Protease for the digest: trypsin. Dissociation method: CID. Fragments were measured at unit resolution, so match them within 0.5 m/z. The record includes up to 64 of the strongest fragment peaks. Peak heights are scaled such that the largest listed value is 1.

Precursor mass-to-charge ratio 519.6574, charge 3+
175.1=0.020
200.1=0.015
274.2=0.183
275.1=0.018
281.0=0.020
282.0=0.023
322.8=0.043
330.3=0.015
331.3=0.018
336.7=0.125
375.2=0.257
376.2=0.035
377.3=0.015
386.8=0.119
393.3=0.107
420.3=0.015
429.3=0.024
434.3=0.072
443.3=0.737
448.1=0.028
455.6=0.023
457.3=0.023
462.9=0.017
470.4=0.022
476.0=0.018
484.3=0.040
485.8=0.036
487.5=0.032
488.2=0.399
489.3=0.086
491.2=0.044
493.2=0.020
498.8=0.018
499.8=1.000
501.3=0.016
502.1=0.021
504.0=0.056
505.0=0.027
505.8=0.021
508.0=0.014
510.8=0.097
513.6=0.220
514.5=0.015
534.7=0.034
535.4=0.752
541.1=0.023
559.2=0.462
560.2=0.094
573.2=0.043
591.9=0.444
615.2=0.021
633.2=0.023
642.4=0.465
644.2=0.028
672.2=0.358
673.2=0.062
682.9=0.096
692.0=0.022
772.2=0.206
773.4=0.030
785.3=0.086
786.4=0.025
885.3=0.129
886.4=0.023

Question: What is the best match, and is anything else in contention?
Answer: [+229.1629]-TLEAQIIALTVR [almost certain]

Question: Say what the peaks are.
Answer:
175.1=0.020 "unknown"
200.1=0.015 "unknown"
274.2=0.183 "y2"
275.1=0.018 "unknown"
281.0=0.020 "unknown"
282.0=0.023 "unknown"
322.8=0.043 "unknown"
330.3=0.015 "unknown"
331.3=0.018 "unknown"
336.7=0.125 "y6^2+"
375.2=0.257 "y3"
376.2=0.035 "y3 isotope"
377.3=0.015 "unknown"
386.8=0.119 "b5^2+"
393.3=0.107 "y7^2+"
420.3=0.015 "unknown"
429.3=0.024 "unknown"
434.3=0.072 "unknown"
443.3=0.737 "b6^2+"
448.1=0.028 "unknown"
455.6=0.023 "unknown"
457.3=0.023 "y8^2+"
462.9=0.017 "unknown"
470.4=0.022 "unknown"
476.0=0.018 "unknown"
484.3=0.040 "unknown"
485.8=0.036 "unknown"
487.5=0.032 "unknown"
488.2=0.399 "y4"
489.3=0.086 "y4 isotope"
491.2=0.044 "unknown"
493.2=0.020 "unknown"
498.8=0.018 "unknown"
499.8=1.000 "b7^2+"
501.3=0.016 "unknown"
502.1=0.021 "unknown"
504.0=0.056 "unknown"
505.0=0.027 "unknown"
505.8=0.021 "unknown"
508.0=0.014 "unknown"
510.8=0.097 "unknown"
513.6=0.220 "precursor-H2O^3+"
514.5=0.015 "unknown"
534.7=0.034 "unknown"
535.4=0.752 "b8^2+"
541.1=0.023 "y5-H2O"
559.2=0.462 "y5"
560.2=0.094 "y5 isotope"
573.2=0.043 "b3"
591.9=0.444 "b9^2+"
615.2=0.021 "unknown"
633.2=0.023 "unknown"
642.4=0.465 "b10^2+"
644.2=0.028 "b4"
672.2=0.358 "y6"
673.2=0.062 "y6 isotope"
682.9=0.096 "b11-H2O^2+"
692.0=0.022 "unknown"
772.2=0.206 "b5"
773.4=0.030 "b5 isotope"
785.3=0.086 "y7"
786.4=0.025 "y7 isotope"
885.3=0.129 "b6"
886.4=0.023 "b6 isotope"

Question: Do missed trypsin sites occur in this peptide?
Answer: Zero missed sites.

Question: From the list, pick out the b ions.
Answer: b3, b4, b5, b6, b7, b8, b9 and b10.